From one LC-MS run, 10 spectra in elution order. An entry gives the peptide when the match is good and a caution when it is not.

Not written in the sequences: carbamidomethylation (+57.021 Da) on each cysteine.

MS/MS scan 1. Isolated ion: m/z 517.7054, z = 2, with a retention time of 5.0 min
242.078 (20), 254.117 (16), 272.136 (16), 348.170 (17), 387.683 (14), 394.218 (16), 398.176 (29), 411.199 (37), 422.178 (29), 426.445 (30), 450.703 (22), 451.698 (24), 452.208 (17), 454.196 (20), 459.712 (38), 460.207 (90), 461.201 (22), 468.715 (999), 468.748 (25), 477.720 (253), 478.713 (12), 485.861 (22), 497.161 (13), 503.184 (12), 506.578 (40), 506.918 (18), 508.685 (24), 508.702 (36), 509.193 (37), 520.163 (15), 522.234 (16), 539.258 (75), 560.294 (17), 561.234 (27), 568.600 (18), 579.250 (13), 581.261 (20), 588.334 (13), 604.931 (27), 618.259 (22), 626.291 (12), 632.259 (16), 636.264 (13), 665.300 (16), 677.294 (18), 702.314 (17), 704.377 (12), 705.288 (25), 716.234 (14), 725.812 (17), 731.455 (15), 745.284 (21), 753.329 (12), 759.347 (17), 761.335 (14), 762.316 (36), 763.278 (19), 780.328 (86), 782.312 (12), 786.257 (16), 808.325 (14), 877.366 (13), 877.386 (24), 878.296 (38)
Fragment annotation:
m/z 539.258: y5+
m/z 763.278: y7+
m/z 272.136: b2+
m/z 716.234: b6+
m/z 522.234: y5-NH3+
m/z 665.300: y7-H3PO4+
m/z 780.328: y8-H3PO4+
m/z 398.176: b4-H3PO4+
m/z 618.259: b6-H3PO4+
m/z 762.316: b8-H3PO4+
m/z 468.715: precursor-H3PO4++
m/z 508.702: precursor-H2O++
m/z 509.193: precursor-NH3++
Suggested sequence: RDGS[+79.9663]YGSGR
Reliability: 98%

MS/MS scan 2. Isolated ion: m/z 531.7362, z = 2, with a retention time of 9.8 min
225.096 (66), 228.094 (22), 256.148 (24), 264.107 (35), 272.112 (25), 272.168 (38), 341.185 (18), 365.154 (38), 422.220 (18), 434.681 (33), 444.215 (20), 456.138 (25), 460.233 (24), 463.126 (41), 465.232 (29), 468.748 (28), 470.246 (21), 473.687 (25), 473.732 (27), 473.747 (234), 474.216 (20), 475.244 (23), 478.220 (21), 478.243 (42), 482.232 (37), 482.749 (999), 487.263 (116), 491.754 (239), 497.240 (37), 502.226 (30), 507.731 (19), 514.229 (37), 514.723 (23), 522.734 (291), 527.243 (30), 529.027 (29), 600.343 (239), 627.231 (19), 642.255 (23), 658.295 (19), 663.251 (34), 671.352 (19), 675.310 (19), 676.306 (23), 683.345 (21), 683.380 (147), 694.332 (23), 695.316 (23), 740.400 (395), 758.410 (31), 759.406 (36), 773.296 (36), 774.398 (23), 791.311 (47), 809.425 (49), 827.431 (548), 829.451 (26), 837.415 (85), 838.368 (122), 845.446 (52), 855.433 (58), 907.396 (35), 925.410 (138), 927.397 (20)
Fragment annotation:
m/z 272.168: y2+
m/z 487.263: y4+
m/z 600.343: y5+
m/z 838.368: y7+
m/z 925.410: y8+
m/z 225.096: b2+
m/z 463.126: b4+
m/z 663.251: b6+
m/z 791.311: b7+
m/z 683.380: y6-H3PO4+
m/z 740.400: y7-H3PO4+
m/z 827.431: y8-H3PO4+
m/z 907.396: y8-H2O+
m/z 264.107: b3-H2O+
m/z 365.154: b4-H3PO4+
m/z 478.243: b5-H3PO4+
m/z 773.296: b7-H2O+
m/z 482.749: precursor-H3PO4++
m/z 522.734: precursor-H2O++
Suggested sequence: HSGT[+79.9663]ISQPR
Reliability: 99%

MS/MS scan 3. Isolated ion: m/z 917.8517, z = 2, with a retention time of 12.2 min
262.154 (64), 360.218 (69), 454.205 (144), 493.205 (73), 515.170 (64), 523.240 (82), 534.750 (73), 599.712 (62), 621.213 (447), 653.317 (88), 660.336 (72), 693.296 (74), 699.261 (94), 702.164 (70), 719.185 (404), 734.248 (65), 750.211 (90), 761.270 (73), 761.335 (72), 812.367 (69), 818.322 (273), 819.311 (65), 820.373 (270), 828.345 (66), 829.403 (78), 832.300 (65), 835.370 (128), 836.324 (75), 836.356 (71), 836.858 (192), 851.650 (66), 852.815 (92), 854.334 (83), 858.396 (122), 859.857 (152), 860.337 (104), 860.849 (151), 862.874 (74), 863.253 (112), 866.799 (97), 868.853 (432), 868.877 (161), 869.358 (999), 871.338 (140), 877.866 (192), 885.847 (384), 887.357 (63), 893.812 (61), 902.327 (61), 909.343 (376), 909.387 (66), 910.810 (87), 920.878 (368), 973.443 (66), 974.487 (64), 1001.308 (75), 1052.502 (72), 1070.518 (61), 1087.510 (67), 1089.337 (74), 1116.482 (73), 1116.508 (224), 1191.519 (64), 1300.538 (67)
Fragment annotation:
m/z 835.370: y7+
m/z 1116.508: y10+
m/z 719.185: b5+
m/z 621.213: b5-H3PO4+
m/z 702.164: b5-NH3+
m/z 868.853: precursor-H3PO4++
m/z 885.847: precursor-CH4SO++
m/z 909.343: precursor-NH3++
Suggested sequence: RNS[+79.9663]NS[+79.9663]PPSPSSM[+15.9949]NQR
Reliability: 60%

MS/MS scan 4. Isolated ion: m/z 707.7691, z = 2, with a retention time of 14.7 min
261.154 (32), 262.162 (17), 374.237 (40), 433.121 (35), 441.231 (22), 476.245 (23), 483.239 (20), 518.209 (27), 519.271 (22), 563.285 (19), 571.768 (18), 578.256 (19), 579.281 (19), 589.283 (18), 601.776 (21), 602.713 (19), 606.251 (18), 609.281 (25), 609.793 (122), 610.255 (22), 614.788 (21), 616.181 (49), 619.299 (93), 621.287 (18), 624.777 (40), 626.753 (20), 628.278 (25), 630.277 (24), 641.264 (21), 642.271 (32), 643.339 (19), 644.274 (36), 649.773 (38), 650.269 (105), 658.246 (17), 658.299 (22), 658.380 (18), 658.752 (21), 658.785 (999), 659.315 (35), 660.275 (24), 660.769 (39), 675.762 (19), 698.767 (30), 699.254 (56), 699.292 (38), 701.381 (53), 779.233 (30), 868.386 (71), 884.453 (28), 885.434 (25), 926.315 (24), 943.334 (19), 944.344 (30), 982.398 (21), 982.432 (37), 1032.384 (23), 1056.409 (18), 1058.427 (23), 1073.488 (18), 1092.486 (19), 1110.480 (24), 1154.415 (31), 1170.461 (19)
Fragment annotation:
m/z 261.154: y2+
m/z 374.237: y3+
m/z 701.381: y6+
m/z 868.386: y7+
m/z 982.432: y8+
m/z 1110.480: y9+
m/z 433.121: b3+
m/z 884.453: y8-H3PO4+
m/z 1092.486: y9-H2O+
m/z 616.181: b5-H3PO4+
m/z 943.334: b8-H3PO4+
m/z 1056.409: b9-H3PO4+
m/z 1170.461: b10-H3PO4+
m/z 658.785: precursor-H3PO4++
m/z 698.767: precursor-H2O++
m/z 699.254: precursor-NH3++
m/z 441.231: int. PTEL
Suggested sequence: S[+79.9663]HQNS[+79.9663]PTELNK
Reliability: 99%

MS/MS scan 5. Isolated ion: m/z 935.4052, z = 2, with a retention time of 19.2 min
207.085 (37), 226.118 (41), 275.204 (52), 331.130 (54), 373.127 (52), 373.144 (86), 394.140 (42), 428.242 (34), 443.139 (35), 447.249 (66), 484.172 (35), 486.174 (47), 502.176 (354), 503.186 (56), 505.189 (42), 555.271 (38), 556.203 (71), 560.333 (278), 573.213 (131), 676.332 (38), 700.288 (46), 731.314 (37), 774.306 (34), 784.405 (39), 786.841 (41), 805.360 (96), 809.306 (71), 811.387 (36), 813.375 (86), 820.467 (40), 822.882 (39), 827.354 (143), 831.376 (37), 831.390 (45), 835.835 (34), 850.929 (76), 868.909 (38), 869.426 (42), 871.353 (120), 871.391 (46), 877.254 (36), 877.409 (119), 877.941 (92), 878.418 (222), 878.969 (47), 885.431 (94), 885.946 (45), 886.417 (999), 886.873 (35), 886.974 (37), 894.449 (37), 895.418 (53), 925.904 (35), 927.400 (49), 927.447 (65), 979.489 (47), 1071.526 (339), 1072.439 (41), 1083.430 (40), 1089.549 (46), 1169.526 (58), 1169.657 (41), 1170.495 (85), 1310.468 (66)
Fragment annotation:
m/z 275.204: y2+
m/z 447.249: y4+
m/z 560.333: y5+
m/z 1072.439: y9+
m/z 1169.526: y10+
m/z 813.375: y14++
m/z 373.127: b3+
m/z 502.176: b4+
m/z 573.213: b5+
m/z 1310.468: b11+
m/z 1071.526: y10-H3PO4+
m/z 484.172: b4-H2O+
m/z 886.417: precursor-H3PO4++
Suggested sequence: [+42.0106]-SDQEAKPS[+79.9663]TEDLGDKK
Reliability: 70%
Other possibilities: [+42.0106]-SDQEAKPST[+79.9663]EDLGDKK 30%
The fragments leave the site open.

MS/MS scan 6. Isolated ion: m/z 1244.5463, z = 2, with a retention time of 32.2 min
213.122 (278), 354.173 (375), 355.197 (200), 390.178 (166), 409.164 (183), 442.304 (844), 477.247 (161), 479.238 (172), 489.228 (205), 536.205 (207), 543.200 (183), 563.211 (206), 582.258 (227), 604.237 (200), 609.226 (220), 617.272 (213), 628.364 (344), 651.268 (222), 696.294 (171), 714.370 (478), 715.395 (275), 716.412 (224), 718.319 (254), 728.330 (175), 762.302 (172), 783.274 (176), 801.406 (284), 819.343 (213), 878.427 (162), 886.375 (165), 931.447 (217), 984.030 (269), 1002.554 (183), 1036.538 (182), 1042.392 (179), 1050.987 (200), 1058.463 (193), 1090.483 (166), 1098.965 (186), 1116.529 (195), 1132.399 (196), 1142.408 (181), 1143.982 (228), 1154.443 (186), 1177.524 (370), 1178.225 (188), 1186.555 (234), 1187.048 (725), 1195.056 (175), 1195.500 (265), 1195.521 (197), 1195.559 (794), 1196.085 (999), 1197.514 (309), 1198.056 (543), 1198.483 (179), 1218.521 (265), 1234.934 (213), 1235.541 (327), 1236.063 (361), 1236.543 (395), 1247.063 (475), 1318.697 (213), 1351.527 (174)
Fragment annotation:
m/z 442.304: y4+
m/z 628.364: y6+
m/z 715.395: y7+
m/z 1002.554: y10+
m/z 1050.987: y20++
m/z 617.272: b5+
m/z 718.319: b6+
m/z 1195.559: precursor-H3PO4++
m/z 1235.541: precursor-H2O++
m/z 1236.063: precursor-NH3++
Suggested sequence: EEETKTS[+79.9663]NGDLSDSTVSADPVVK
Reliability: 50%
Other possibilities: EEETKTSNGDLS[+79.9663]DSTVSADPVVK 25%; EEETKT[+79.9663]SNGDLSDSTVSADPVVK 5%
The fragments leave the site open.

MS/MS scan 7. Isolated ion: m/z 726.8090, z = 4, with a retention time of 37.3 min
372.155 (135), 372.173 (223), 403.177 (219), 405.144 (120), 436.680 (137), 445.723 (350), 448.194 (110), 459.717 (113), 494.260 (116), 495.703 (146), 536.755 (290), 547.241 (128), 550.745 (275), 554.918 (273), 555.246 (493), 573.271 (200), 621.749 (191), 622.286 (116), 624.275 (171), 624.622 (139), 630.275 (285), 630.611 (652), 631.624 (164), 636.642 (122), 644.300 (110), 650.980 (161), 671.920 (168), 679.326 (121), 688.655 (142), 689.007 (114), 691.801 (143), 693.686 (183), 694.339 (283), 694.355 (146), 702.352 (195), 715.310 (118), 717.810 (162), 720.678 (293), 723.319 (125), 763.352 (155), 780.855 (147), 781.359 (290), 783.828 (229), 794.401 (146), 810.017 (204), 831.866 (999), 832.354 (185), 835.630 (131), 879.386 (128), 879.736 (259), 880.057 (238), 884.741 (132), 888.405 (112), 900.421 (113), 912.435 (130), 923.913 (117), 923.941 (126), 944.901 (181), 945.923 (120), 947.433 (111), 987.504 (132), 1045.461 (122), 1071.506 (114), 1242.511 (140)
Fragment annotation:
m/z 1071.506: y8+
m/z 644.300: y10++
m/z 831.866: y13++
m/z 554.918: y13+++
m/z 944.901: y15++
m/z 630.275: y15+++
m/z 879.386: y22+++
m/z 1242.511: b11+
m/z 621.749: b11++
m/z 403.177: b8-H3PO4++
m/z 459.717: b9-H3PO4++
Suggested sequence: TS[+79.9663]PDHPTSLPEPDYSEFQSHPYHR
Reliability: 65%
Other possibilities: TSPDHPTS[+79.9663]LPEPDYSEFQSHPYHR 10%; T[+79.9663]SPDHPTSLPEPDYSEFQSHPYHR 10%; TSPDHPT[+79.9663]SLPEPDYSEFQSHPYHR 5%
The fragments leave the site open.

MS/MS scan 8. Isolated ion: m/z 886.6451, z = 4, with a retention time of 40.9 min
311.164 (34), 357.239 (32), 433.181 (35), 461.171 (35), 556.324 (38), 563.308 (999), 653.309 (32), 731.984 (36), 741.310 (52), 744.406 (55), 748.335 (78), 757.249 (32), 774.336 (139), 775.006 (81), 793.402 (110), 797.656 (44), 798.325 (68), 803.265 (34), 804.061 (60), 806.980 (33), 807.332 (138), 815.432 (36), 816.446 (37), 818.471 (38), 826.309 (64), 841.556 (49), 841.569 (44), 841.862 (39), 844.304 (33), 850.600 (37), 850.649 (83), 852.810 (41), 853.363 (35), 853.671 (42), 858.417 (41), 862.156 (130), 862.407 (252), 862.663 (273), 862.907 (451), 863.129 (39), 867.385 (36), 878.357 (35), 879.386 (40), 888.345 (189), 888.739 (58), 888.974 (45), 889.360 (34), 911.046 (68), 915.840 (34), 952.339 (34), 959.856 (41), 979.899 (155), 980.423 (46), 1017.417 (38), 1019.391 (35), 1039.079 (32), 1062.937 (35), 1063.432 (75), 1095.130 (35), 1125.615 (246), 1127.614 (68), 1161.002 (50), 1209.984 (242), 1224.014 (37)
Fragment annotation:
m/z 1125.615: y10+
m/z 563.308: y10++
m/z 793.402: y14++
m/z 979.899: b16++
m/z 1209.984: b20++
m/z 744.406: y14-H3PO4++
m/z 980.423: y17-NH3++
m/z 1062.937: b18-H3PO4++
m/z 1161.002: b20-H3PO4++
m/z 862.156: precursor-H3PO4++++
m/z 862.407: precursor-H3PO4++++ M+1
m/z 862.663: precursor-H3PO4++++ M+2
m/z 862.907: precursor-H3PO4++++ M+3
m/z 1063.432: b18-H3PO4++ M+1
Suggested sequence: GHREEEQEDLTKDM[+15.9949]DEPS[+79.9663]PVPNVEEVTLPK
Reliability: 60%

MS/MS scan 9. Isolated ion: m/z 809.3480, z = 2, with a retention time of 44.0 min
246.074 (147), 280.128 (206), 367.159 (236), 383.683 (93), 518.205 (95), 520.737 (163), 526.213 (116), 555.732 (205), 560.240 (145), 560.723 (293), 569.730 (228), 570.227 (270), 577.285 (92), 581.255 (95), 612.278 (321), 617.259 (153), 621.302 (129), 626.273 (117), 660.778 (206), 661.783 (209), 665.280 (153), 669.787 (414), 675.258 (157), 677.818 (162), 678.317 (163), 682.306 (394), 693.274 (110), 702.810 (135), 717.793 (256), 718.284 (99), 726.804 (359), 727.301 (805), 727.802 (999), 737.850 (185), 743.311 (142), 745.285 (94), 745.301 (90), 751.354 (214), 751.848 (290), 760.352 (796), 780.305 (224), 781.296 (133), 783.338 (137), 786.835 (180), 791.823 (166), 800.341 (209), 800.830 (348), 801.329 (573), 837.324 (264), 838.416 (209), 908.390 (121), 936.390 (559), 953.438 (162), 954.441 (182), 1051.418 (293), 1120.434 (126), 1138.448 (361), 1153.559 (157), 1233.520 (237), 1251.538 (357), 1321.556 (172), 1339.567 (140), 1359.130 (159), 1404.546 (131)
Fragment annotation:
m/z 953.438: y8+
m/z 1120.434: y9+
m/z 560.723: y9++
m/z 1233.520: y10+
m/z 617.259: y10++
m/z 1138.448: b10+
m/z 569.730: b10++
m/z 780.305: y7-NH3+
m/z 743.311: y13-NH3++
m/z 367.159: b4-H2O+
m/z 520.737: b10-H3PO4++
m/z 727.301: b13-H2O++
m/z 760.352: precursor-H3PO4++
m/z 800.341: precursor-H2O++
m/z 800.830: precursor-NH3++
m/z 570.227: b10++ M+1
m/z 727.802: b13-H2O++ M+1
m/z 801.329: precursor-NH3++ M+1
m/z 954.441: y8+ M+1
Suggested sequence: DATPLS[+79.9663]RAMDFEGK
Reliability: 55%
Other possibilities: DAT[+79.9663]PLSRAMDFEGK 35%
The fragments leave the site open.

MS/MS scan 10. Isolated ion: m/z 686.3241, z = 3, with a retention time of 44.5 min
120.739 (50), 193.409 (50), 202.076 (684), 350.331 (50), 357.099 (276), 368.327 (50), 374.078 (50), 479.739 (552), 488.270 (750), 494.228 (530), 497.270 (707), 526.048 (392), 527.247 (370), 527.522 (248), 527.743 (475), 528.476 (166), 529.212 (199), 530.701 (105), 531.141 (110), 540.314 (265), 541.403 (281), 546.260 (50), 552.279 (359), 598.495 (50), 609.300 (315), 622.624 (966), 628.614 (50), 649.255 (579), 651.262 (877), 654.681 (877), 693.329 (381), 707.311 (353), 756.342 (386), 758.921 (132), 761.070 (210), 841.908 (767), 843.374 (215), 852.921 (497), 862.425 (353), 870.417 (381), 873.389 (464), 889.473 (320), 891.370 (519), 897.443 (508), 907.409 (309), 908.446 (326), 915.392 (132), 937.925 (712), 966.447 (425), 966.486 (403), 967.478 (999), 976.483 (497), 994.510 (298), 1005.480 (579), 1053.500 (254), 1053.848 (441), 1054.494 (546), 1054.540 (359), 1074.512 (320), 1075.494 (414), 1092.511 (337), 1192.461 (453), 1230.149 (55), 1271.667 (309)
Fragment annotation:
m/z 552.279: y5+
m/z 609.300: y6+
m/z 756.342: y7+
m/z 966.486: y9+
m/z 1053.500: y10+
m/z 527.247: y10++
m/z 540.314: b6+
m/z 707.311: b7+
m/z 546.260: b11++
m/z 873.389: b9-H2O+
m/z 494.228: b10-NH3++
m/z 497.270: b11-H3PO4++
Suggested sequence: LGGKPSS[+79.9663]PSLSPLM[+15.9949]GFGSNK
Reliability: 85%

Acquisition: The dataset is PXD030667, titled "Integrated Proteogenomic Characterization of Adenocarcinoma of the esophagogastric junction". The sample was prepared from Homo sapiens. Enzymatic digestion was performed using trypsin. Instrument = autoflex.